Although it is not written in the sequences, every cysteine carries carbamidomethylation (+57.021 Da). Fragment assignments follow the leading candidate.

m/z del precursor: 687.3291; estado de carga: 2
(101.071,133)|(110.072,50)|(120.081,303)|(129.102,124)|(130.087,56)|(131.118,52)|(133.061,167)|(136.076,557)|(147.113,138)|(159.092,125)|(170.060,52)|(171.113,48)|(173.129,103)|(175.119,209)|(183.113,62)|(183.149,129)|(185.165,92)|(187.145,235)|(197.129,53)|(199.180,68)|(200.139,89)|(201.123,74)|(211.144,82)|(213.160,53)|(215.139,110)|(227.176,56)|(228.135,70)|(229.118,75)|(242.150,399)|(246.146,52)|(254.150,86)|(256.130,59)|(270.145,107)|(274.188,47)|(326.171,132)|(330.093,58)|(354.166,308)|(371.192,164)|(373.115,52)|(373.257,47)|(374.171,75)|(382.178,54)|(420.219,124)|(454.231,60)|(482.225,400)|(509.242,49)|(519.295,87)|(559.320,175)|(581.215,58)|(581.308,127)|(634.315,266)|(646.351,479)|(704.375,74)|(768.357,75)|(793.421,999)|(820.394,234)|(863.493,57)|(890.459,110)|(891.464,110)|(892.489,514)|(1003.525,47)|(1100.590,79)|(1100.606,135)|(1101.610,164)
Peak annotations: 175.12 [y1 +R]; 420.22 [y4 +STG]; 634.32 [y6 +DV]; 820.39 [y7 +W]; 228.14 [b2 +QV]; 374.17 [b3-NH3]; 101.07 [a1]; 200.14 [a2]; 136.08 [imm. Y]; 159.09 [imm. W]
Peptide call: QVYYWDVSTGR
Assignment confidence: firm, 99%
Competing matches: none
PTMs: none
Formula: C63H88N16O19
Theoretical neutral mass: 1372.6412 Da
Precursor mass error: +1.8 ppm
Share of listed intensity explained: 20%
Bond coverage: 5 of 10
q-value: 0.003
Residues the ladder does not order: Q1-V2, D6-V7, S8-G10

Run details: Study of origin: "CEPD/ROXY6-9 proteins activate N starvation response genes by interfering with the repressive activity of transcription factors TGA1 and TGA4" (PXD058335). The origin of the sample is Arabidopsis thaliana. Roots labeled with 150 µM biotin for 1 h; streptavidin bead enrichment of biotinylated proteins, SDS-PAGE in-gel trypsin digest, C18 StageTip cleanup; nanoLC-MS/MS on Q Exactive HF, DDA top10 HCD. The sample: strain: Col-0; material: root; treatment: biotin 150 µM, 1 h; extract: streptavidin pull-down of biotinylated proteins. Digestion was done with trypsin. Instrument used: Q Exactive HF. Processing: isotope clusters collapsed and converted to charge 1; other peaks left as measured.